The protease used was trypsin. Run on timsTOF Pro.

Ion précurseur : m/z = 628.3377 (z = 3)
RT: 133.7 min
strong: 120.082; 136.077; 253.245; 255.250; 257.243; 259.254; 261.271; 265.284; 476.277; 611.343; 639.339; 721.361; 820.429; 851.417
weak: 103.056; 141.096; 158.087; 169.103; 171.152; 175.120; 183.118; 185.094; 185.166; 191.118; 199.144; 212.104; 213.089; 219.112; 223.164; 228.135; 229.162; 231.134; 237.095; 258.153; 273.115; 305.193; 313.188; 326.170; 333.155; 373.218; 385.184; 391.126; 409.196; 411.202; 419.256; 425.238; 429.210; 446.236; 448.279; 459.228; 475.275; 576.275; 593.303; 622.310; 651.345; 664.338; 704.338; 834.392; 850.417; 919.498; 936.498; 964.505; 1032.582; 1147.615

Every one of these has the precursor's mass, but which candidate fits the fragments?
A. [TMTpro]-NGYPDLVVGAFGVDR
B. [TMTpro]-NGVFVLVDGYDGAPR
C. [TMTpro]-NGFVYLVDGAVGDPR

Answer: A, [TMTpro]-NGYPDLVVGAFGVDR. Matched b and y ions: 14 for A, 3 for B and 3 for C.

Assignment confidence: very high
Fragment ions: 120.082 -> imm(F); 136.077 -> imm(Y); 175.120 -> y1; 191.118 -> internal-AF-CO; 199.144 -> internal-VV; 219.112 -> internal-AF; 228.135 -> internal-VGA; 273.115 -> y2-NH3; 326.170 -> internal-PDL; 333.155 -> internal-GAFG; 419.256 -> b1; 425.238 -> internal-PDLV; 429.210 -> y4-NH3; 446.236 -> y4; 448.279 -> a2; 476.277 -> b2; 576.275 -> y5-NH3; 593.303 -> y5; 611.343 -> a3; 622.310 -> b3-NH3; 639.339 -> b3; 664.338 -> y6; 704.338 -> y7-NH3; 721.361 -> y7; 820.429 -> y8; 834.392 -> b5-NH3; 851.417 -> b5; 919.498 -> y9; 964.505 -> b6; 1032.582 -> y10; 1147.615 -> y11